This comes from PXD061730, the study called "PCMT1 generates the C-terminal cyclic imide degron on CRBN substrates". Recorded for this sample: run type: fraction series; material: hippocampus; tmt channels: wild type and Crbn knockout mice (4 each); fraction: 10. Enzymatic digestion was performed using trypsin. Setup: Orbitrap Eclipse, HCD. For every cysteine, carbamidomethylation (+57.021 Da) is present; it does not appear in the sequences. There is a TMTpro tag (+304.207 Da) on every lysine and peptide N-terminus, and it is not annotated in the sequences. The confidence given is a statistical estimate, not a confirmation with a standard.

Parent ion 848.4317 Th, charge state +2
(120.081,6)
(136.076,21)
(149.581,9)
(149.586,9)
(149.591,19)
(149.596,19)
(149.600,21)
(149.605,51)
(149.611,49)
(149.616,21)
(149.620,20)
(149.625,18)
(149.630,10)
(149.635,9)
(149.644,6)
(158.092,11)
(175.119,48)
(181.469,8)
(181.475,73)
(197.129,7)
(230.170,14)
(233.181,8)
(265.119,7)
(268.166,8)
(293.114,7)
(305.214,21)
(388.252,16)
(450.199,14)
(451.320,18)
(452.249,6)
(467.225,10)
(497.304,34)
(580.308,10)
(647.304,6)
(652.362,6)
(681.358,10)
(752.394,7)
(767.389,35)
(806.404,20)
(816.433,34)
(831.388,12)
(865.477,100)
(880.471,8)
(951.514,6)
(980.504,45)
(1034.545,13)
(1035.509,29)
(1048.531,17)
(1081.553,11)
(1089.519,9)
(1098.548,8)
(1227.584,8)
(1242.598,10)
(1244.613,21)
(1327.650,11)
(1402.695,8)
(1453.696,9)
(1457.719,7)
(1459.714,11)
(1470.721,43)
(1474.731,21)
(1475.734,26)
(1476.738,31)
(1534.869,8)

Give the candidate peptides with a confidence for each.
M[Oxidation]YTDLATIYER
P(correct): 99%

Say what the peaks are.
136.076 is Y immonium | 158.092 is y1-NH3 | 175.119 is y1 | 305.214 is tag ion | 450.199 is y3-NH3 | 452.249 is b1 | 467.225 is y3 | 580.308 is y4 | 652.362 is b3-CH4SO | 681.358 is y5 | 752.394 is y6 | 767.389 is b4-CH4SO | 816.433 is p-CH4SO++ | 831.388 is b4 | 865.477 is y7 | 880.471 is b5-CH4SO | 951.514 is b6-CH4SO | 980.504 is y8 | 1081.553 is y9 | 1098.548 is b7-H2O | 1227.584 is y10-NH3 | 1244.613 is y10

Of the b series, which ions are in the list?
b1 and b4.

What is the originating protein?
V-type proton ATPase subunit B, kidney isoform (ATP6V1B1, P15313, Homo sapiens), residues 321 to 331 (not unique: other genes encoding it, 3).

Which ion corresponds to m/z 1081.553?
The annotation at m/z 1081.553 is y9, which stands for the last 9 residues (TDLATIYER), charge 1+.

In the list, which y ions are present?
y1, y3, y4, y5, y6, y7, y8, y9 and y10.